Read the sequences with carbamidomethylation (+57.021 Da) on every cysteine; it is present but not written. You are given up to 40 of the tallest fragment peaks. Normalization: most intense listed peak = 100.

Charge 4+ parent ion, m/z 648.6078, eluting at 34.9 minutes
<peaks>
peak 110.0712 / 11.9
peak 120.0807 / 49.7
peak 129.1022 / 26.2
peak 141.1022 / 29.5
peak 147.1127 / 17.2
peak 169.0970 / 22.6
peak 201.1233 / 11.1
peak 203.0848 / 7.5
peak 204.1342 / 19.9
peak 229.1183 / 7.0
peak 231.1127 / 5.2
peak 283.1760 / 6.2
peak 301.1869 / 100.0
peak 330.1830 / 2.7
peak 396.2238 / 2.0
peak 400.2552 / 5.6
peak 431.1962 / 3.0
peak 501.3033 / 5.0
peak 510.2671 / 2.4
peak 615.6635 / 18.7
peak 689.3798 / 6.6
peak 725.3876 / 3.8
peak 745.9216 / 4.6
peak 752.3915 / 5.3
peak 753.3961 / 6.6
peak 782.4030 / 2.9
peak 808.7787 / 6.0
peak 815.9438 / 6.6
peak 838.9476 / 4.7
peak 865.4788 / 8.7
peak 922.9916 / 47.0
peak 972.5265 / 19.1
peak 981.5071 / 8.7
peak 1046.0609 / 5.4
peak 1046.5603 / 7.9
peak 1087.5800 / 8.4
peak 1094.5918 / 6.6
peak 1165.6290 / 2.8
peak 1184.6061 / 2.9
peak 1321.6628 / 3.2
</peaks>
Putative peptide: (+26.02)-AAINKHIQTLRDWGVDVFTVPGK (prob. 80%)
Neutral mass: 2590.402 Da
Ions assigned: 110.0712 (H immonium) | 120.0807 (F immonium) | 129.1022 (y1-H2O) | 141.1022 (a2) | 147.1127 (y1) | 169.0970 (b2) | 201.1233 (int. TV) | 204.1342 (y2) | 283.1760 (y3-H2O) | 301.1869 (y3) | 396.2238 (b4) | 400.2552 (y4) | 501.3033 (y5) | 615.6635 (b16^3) | 815.9438 (b14^2) | 865.4788 (b15^2) | 922.9916 (b16^2) | 972.5265 (b17^2) | 1046.0609 (b18^2) | 1046.5603 (b18^2 13C) | 1087.5800 (b19-H2O^2)

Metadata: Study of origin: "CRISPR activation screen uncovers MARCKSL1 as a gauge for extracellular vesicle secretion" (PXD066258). The specimen is from Homo sapiens. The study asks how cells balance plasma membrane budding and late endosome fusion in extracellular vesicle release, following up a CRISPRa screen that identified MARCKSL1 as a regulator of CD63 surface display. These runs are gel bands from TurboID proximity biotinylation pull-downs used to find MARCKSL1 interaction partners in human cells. The digesting enzyme was trypsin. Method used for fragmentation: HCD.